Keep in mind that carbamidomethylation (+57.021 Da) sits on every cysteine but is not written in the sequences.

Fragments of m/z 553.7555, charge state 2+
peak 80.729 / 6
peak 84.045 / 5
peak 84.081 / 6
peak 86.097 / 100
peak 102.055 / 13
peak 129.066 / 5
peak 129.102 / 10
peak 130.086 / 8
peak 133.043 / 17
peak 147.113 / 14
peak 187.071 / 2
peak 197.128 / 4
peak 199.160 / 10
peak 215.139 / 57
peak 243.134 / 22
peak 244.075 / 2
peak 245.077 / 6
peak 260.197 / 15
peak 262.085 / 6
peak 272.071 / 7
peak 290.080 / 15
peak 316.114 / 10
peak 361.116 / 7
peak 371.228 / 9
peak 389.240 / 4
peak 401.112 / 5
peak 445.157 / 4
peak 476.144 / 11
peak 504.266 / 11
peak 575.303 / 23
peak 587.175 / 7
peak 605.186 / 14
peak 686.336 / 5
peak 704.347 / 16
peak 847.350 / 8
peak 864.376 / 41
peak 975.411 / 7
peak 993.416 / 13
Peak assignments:
  147.113 y1
  260.197 y2
  389.240 y3
  504.266 y4
  575.303 y5
  704.347 y6
  864.376 y7
  993.416 y8
  243.134 b2
  129.102 y1-H2O
  130.086 y1-NH3
  371.228 y3-H2O
  686.336 y6-H2O
  847.350 y7-NH3
  975.411 y8-H2O
  215.139 a2
  187.071 int(AN(deam))
  245.077 int(N(deam)E)
  262.085 int(EC-CO)
  272.071 int(EC-H2O)
  290.080 int(EC)
  316.114 int(EAN(deam))
  361.116 int(CEA)
  445.157 int(EAN(deam)E)
  476.144 int(CEAN(deam))
  84.045 E-H2O immonium
  84.081 K-NH3 immonium
  86.097 L/I immonium
  102.055 E immonium
  133.043 C(cam) immonium
Proposed sequence: LECEAN(deam)EIK (firm)
Modified residues: deamidation on N6
Observed mass: 1105.496 Da

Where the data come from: Sample from Rattus norvegicus. The sample: method: nanoLC-MS/MS, data-dependent acquisition, label-free. The digest was prepared with trypsin.